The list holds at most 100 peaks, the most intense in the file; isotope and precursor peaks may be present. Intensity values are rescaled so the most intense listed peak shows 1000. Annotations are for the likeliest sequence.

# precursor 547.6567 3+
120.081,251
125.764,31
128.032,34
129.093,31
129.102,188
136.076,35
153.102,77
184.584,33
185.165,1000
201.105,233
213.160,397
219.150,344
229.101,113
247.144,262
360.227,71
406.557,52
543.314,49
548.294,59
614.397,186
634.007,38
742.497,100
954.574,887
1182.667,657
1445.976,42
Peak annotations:
614.40 → y5+
742.50 → y6+ +K
954.57 → y8+ +PD
543.31 → y9++ +M
1182.67 → y10+ +P
213.16 → b2+ +IV
360.23 → b3+ +F
129.10 → y1-H2O+
185.17 → a2+
201.11 → internal PM-CO
219.15 → internal VF-CO
229.10 → internal PM
247.14 → internal VF
120.08 → imm(F)
Assignment: IVFVPMPDKPTRLK - near certain
Chemical formula: C77H129N19O18S
Calculated monoisotopic mass: 1639.9484 Da
Precursor mass error: -0.1 ppm
Intensity explained: 92%
Bond coverage: 7 of 13
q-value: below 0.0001
Protein match: AAA family ATPase, CDC48 subfamily protein (cdc48-6, A0A060HU21)
Species: Nitrososphaera viennensis
Observed mass: 1639.948 Da

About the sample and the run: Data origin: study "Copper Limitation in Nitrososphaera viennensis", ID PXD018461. Species of origin: Nitrososphaera viennensis EN76. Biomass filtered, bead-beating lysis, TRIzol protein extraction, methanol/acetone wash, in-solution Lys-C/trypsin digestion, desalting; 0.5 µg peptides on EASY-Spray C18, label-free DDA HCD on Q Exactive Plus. Digestion protease: trypsin. Spectra from Q Exactive Plus. Fragment peaks have been charge-reduced to 1+ wherever their charge could be determined.